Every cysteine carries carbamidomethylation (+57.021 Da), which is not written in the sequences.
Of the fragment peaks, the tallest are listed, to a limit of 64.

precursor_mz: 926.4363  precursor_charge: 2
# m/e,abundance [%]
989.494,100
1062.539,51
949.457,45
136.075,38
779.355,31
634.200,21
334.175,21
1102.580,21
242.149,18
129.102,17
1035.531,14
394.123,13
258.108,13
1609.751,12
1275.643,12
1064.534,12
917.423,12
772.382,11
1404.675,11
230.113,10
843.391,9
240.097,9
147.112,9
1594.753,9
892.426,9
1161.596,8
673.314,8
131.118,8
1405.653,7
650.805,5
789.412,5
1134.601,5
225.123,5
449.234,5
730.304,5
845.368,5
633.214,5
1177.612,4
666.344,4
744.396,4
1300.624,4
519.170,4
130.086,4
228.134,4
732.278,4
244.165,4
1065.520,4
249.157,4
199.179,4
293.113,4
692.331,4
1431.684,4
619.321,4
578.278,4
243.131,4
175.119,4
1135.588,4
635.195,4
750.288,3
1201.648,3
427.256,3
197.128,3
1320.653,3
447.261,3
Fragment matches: 147.112 [y1], 619.321 [y5], 779.355 [y6], 892.426 [y7], 989.494 [y8], 1102.580 [y9], 1201.648 [y10], 1431.684 [y12], 1594.753 [y13], 258.108 [b2], 750.288 [b6], 129.102 [y1-H2O], 130.086 [y1-NH3], 240.097 [b2-H2O], 519.170 [b4-NH3], 633.214 [b5-H2O], 634.200 [b5-NH3], 732.278 [b6-H2O], 845.368 [b7-H2O], 230.113 [a2], 917.423 [precursor-H2O²⁺], 225.123 [int(EL-H2O)], 243.131 [int(EL)], 293.113 [int(EY)], 394.123 [int(YDD)], 730.304 [int(PLCTEE)], 136.075 [Imm-Y]
ID: QEYDDVIPLCTEELK (0.99)
Mods: only the fixed ones
Elemental formula: C80H126N18O30S
Share of listed intensity explained: 52%
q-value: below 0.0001
Species: Nasonia vitripennis
Precursor neutral mass: 1850.858 Da
Order not fixed by the main ion series: Q1-E2, T11-L14

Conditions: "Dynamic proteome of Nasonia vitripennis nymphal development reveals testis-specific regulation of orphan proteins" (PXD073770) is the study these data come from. Species: Nasonia vitripennis. The protein sample was treated with trypsin for digestion. Instrument used: Q Exactive HF.